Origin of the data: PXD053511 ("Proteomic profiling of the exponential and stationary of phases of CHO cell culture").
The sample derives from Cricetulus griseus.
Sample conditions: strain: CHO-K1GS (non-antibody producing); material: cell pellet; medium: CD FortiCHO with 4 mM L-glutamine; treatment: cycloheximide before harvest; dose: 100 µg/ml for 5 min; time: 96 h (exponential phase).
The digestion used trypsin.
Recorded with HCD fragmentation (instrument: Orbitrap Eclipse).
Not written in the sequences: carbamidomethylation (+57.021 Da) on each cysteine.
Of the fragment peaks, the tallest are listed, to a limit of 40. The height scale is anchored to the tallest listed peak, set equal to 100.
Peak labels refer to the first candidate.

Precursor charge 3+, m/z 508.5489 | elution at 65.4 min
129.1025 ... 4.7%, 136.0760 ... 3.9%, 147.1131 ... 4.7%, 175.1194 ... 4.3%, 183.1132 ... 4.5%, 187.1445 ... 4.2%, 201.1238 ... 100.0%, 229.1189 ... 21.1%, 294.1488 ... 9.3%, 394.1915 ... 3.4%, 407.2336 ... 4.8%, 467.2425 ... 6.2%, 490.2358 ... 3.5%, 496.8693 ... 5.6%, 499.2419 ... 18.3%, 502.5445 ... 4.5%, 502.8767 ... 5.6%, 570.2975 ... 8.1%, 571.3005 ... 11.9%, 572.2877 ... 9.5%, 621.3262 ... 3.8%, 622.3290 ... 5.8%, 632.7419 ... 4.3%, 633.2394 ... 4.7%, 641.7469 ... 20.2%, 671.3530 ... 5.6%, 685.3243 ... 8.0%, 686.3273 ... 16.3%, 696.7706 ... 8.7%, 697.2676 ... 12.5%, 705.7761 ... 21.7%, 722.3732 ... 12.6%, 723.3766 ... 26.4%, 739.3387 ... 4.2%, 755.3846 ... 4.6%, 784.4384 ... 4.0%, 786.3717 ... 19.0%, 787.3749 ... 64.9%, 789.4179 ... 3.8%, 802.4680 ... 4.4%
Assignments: no assignments
Peptide: no reliable match
Observed mass: 1522.625 Da